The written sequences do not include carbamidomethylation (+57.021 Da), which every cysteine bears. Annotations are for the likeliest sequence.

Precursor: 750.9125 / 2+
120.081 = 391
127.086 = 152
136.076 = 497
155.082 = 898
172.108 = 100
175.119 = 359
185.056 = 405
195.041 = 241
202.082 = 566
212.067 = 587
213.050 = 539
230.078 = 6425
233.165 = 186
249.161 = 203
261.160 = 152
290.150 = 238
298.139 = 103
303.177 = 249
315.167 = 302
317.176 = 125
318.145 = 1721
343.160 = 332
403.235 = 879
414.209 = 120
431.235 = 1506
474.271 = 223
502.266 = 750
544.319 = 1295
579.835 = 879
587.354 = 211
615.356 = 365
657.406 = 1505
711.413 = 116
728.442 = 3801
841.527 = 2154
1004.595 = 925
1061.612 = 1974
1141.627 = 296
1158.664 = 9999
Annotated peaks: 127.086 is internal-PG-CO, 136.076 is imm(Y), 155.082 is internal-PG, 175.119 is y(1), 202.082 is a(2), 212.067 is b(2)-H2O, 213.050 is b(2)-NH3, 230.078 is b(2), 303.177 is y(2), 315.167 is a(3), 318.145 is internal-PGY, 343.160 is b(3), 414.209 is y(3)-NH3, 431.235 is y(3), 502.266 is internal-PGYIA, 544.319 is y(4), 579.835 is y(10)^2+, 657.406 is y(5), 711.413 is y(6)-NH3, 728.442 is y(6), 841.527 is y(7), 1004.595 is y(8), 1061.612 is y(9), 1141.627 is y(10)-NH3, 1158.664 is y(10)
Suggested sequence: DNIPGYIALLQQR
Conf.: 99%
Formula: C67H109N19O20
Monoisotopic mass: 1499.8096 Da
Precursor error: +0.5 ppm
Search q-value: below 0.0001
Species: Sordaria macrospora
Neutral mass: 1499.810 Da

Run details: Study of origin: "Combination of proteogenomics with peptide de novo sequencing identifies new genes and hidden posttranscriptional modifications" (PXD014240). The biological material was derived from Sordaria macrospora. Recorded for this sample: strain: R19027 (wild type); genotype: wild type; genome: PRJNA391581; material: mycelium; time: 7 days; medium: BMM liquid medium; method: trypsin digestion, pH 8. Peptides were produced with trypsin as the protease.